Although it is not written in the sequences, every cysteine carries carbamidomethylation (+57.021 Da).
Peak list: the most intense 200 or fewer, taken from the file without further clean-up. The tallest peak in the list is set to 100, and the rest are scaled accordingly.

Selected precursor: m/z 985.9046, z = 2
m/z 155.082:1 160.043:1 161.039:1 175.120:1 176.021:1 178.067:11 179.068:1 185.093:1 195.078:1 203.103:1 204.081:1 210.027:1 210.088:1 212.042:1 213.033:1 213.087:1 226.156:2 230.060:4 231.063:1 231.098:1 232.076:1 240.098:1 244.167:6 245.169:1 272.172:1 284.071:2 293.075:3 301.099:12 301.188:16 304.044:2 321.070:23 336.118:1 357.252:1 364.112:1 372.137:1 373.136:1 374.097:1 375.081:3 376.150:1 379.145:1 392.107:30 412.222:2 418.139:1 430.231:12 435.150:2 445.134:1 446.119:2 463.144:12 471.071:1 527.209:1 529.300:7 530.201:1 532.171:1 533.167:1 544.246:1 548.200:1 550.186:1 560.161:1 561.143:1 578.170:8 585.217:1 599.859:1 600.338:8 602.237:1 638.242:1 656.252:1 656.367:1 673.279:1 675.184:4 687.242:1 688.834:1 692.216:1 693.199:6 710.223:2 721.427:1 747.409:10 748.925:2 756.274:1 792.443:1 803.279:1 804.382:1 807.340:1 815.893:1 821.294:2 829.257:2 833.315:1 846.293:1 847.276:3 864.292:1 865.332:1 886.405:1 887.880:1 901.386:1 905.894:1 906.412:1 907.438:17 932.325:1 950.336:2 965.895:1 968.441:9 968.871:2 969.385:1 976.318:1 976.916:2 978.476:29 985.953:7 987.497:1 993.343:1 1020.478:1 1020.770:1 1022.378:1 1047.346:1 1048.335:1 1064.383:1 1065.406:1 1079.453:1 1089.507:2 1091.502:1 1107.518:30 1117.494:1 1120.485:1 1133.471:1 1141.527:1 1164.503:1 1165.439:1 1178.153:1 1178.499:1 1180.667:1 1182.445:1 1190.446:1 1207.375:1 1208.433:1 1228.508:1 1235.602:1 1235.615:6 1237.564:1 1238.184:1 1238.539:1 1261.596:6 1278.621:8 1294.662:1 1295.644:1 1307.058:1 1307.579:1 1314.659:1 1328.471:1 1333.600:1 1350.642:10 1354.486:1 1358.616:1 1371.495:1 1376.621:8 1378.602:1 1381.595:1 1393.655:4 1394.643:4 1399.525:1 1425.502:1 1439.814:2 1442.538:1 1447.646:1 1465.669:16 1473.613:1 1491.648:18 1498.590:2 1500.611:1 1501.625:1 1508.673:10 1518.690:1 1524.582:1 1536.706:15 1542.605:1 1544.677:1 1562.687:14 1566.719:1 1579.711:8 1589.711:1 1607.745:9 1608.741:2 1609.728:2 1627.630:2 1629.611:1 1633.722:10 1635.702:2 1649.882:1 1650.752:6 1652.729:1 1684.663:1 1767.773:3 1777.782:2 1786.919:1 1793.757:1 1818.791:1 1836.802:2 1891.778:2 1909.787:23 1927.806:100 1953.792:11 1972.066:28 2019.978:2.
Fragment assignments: 155.082 (int GP); 204.081 (int CA-CO); 226.156 (y2-H2O); 231.063 (int DD); 232.076 (int CA); 244.167 (y2); 245.169 (y2 isotope); 293.075 (a2); 301.188 (y3); 321.070 (b2); 364.112 (a3); 373.136 (int AADD); 374.097 (b3-H2O); 379.145 (int ACF); 392.107 (b3); 412.222 (y4-H2O); 418.139 (int CAAD); 430.231 (y4); 435.150 (a4); 445.134 (b4-H2O); 463.144 (b4); 529.300 (y5); 560.161 (b5-H2O); 578.170 (b5); 600.338 (y6); 675.184 (b6-H2O); 693.199 (b6); 747.409 (y7); 846.293 (b7-H2O); 847.276 (b7-NH3); 905.894 (y16++); 907.438 (y8); 976.318 (b8-NH3); 978.476 (y9); 993.343 (b8); 1047.346 (b9-NH3); 1064.383 (b9); 1089.507 (y10-H2O); 1107.518 (y10); 1207.375 (b10-NH3); 1261.596 (y11-NH3); 1278.621 (y11); 1376.621 (y12-NH3); 1393.655 (y12); 1425.502 (b12-NH3); 1491.648 (y13-NH3); 1508.673 (y13); 1562.687 (y14-NH3); 1579.711 (y14); 1633.722 (y15-NH3); 1650.752 (y15); 1793.757 (y16-NH3)
Call: CCAADDK[+43.0058]EACFAVEGPK
Posterior probability: 90%
Mods: carbamylation on K7; Molecular formula: C79H123N23O30S3; Theoretical neutral mass: 1969.7968 Da; Precursor error: -1.1 ppm; Share of listed intensity explained: 48%; Bond coverage: 15 of 16; Organism: Bos taurus; Order not shown by the fragments: P16-K17

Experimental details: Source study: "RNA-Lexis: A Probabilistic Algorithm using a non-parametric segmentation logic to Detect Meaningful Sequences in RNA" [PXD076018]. The sample under study is from Homo sapiens. Protein cleavage by trypsin. Measurements were performed with Orbitrap Exploris 480 as the instrument. Fragment peaks have been charge-reduced to 1+ wherever their charge could be determined.